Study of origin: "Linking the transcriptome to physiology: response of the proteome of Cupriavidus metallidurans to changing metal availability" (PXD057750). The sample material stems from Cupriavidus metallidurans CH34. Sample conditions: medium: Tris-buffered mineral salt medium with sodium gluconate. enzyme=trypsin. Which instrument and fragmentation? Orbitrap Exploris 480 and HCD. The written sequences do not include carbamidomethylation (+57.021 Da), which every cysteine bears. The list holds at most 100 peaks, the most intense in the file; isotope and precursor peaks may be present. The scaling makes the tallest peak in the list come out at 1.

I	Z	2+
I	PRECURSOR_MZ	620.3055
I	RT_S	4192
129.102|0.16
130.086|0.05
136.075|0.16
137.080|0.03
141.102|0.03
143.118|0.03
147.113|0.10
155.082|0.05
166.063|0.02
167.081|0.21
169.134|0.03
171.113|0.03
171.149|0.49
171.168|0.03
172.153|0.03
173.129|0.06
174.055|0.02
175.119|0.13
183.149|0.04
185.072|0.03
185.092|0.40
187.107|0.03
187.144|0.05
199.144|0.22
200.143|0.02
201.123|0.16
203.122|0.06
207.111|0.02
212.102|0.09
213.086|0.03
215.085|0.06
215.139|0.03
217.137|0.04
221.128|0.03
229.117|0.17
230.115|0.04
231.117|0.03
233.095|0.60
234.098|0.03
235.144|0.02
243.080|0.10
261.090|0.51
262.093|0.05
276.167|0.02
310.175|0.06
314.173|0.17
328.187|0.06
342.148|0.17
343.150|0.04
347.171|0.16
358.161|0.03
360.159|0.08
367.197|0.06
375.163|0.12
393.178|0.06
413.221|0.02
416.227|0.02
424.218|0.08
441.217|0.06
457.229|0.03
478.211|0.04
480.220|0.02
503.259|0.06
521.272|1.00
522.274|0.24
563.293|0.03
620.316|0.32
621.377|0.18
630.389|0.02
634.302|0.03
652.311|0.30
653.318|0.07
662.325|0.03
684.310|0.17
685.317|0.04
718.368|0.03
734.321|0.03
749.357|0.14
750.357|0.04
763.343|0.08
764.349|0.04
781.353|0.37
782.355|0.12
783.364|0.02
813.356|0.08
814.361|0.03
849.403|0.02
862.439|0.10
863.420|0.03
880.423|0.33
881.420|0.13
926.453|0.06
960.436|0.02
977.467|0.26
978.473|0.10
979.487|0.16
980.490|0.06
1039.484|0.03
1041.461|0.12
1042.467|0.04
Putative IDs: {"VVDLEGFGM(ox)TR": "very high, 99%"}
Mods: oxidation on M9; Backbone bonds with an ion: 7 of 10; Organism: Cupriavidus metallidurans
Fragment matches: {"175.12": "y1", "276.17": "y2", "480.22": "y4", "684.31": "y6", "813.36": "y7", "926.45": "y8", "1041.46": "y9", "199.14": "b2", "314.17": "b3", "416.23": "y4-CH4SO", "563.29": "y5-CH4SO", "620.32": "y6-CH4SO", "749.36": "y7-CH4SO", "862.44": "y8-CH4SO", "977.47": "y9-CH4SO", "171.15": "a2", "172.15": "a2 M+1", "685.32": "y6 M+1", "750.36": "y7-CH4SO M+1", "814.36": "y7 M+1", "978.47": "y9-CH4SO M+1", "1042.47": "y9 M+1"}
Probable co-eluting peptide: EMVVEMPGGYK, charge 2, m/z 620.29; its peaks: y1 147.11, b2 261.09, y2 310.18, b3 360.16, y3 367.20, y4 424.22, y5 521.27, y6 652.31, y7 781.35, y8 880.42, y9 979.49